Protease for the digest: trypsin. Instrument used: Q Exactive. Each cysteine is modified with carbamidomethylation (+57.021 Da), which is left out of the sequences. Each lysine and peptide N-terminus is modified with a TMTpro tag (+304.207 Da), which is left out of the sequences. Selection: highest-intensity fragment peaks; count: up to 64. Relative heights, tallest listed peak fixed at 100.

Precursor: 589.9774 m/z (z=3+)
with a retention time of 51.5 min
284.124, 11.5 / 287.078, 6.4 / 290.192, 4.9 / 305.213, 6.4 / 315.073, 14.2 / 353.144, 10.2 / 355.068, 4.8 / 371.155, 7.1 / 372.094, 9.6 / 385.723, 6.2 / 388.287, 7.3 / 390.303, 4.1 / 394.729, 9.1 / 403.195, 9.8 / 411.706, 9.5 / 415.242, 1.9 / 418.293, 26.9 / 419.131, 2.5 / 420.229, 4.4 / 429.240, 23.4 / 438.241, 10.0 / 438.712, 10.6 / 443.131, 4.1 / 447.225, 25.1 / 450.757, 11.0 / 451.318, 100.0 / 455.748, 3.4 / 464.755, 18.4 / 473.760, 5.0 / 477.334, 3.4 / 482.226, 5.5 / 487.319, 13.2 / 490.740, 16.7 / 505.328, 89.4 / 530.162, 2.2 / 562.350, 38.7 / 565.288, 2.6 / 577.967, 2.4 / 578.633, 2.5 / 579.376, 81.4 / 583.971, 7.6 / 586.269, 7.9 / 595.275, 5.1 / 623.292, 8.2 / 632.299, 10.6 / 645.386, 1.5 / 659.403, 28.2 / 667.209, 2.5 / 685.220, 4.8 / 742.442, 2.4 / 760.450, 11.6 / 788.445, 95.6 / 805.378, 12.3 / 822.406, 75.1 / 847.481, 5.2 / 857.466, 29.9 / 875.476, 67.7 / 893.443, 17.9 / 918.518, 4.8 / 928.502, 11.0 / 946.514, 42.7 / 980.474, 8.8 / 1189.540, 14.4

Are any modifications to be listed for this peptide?
Yes. Modification entry: phosphorylation on Y8.

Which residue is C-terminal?
Lysine [K].

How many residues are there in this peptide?
Length: 10 residues.

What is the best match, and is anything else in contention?
LSPGESAY[+79.9663]QK (confident)

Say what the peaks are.
284.124 (int. PGE), 287.078 (int. AY[+79.9663]-CO), 290.192 (y2^2), 305.213 (cleaved tag), 315.073 (int. AY[+79.9663]), 371.155 (int. SPGE), 372.094 (int. Y[+79.9663]Q), 390.303 (a1), 403.195 (y3-NH3^2), 411.706 (y3^2), 418.293 (b1), 438.712 (y4-NH3^2), 443.131 (int. AY[+79.9663]Q), 447.225 (y4^2), 451.318 (y1), 477.334 (a2), 482.226 (y5-NH3^2), 487.319 (b2-H2O), 490.740 (y5^2), 505.328 (b2), 530.162 (int. SAY[+79.9663]Q), 562.350 (y2-NH3), 579.376 (y2), 583.971 (prec-H2O^3), 623.292 (y8-H2O^2), 632.299 (y8^2), 659.403 (b4), 685.220 (int. PGESAY[+79.9663]), 760.450 (a5), 788.445 (b5), 805.378 (y3-NH3), 822.406 (y3), 847.481 (a6), 857.466 (b6-H2O), 875.476 (b6), 893.443 (y4), 918.518 (a7), 928.502 (b7-H2O), 946.514 (b7), 980.474 (y5), 1189.540 (b8)

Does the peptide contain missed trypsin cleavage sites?
Missed cleavages: none.

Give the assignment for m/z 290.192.
m/z 290.192 corresponds to y2^2, i.e. the last 2 residues (QK), charge 2+.

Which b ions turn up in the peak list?
b1, b2, b4, b5, b6, b7 and b8.